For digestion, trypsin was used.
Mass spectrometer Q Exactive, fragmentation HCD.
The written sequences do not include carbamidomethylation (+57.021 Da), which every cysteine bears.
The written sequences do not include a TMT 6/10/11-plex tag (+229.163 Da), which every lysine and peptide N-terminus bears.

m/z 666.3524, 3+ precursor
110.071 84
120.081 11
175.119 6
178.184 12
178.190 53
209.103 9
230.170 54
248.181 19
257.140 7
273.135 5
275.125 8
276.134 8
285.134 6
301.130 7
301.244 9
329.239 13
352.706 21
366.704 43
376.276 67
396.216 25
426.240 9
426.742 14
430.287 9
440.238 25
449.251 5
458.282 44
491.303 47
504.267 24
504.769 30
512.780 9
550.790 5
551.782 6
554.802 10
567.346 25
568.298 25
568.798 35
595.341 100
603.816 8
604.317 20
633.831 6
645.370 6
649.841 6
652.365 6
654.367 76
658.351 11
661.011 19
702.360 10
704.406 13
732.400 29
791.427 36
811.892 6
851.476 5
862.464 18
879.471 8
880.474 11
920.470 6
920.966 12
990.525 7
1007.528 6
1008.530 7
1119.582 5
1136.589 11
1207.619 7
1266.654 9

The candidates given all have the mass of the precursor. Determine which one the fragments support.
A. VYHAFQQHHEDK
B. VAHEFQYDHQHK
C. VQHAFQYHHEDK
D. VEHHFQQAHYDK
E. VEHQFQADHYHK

The answer is D.

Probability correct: 99%
Assignments: 376.276: y1, 491.303: y2, 654.367: y3, 791.427: y4, 396.216: y4 2+, 862.464: y5, 990.525: y6, 329.239: b1, 458.282: b2, 595.341: b3, 732.400: b4, 366.704: b4 2+, 879.471: b5, 440.238: b5 2+, 1007.528: b6, 504.267: b6 2+, 568.298: b7 2+, 603.816: b8 2+, 550.790: y7-H2O 2+, 301.244: a1, 430.287: a2, 567.346: a3, 704.406: a4, 851.476: a5, 209.103: int(AH), 257.140: int(HF-CO), 273.135: int(HY-CO), 275.125: int(HH), 276.134: int(FQ), 285.134: int(HF), 301.130: int(HY), 110.071: immonium H, 120.081: immonium F, 230.170: whole tag, 504.769: b6 2+ M+1, 568.798: b7 2+ M+1, 1008.530: b6 M+1